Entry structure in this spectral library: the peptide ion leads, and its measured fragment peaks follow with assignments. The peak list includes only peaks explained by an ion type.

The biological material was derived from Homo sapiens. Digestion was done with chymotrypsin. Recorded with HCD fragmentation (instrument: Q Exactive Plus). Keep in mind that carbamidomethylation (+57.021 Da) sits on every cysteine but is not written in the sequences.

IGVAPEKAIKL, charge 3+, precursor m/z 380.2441
132.1018;44 y1
143.1178;26 a2
171.1125;28 b2
228.1339;30 internal GVA
242.1866;14 a3
260.1955;36 y2
270.1806;11 b3
355.1987;18 internal PEK
399.7567;100 y7++
426.2347;31 internal APEK
435.2758;47 y8++
513.3239;26 y10++
539.3193;33 internal PEKAI
667.4091;20 internal PEKAIK
798.5089;51 y7
869.5391;18 y8
Reliability: 85%
Also possible: LGVAPEKAIKL, probability 15%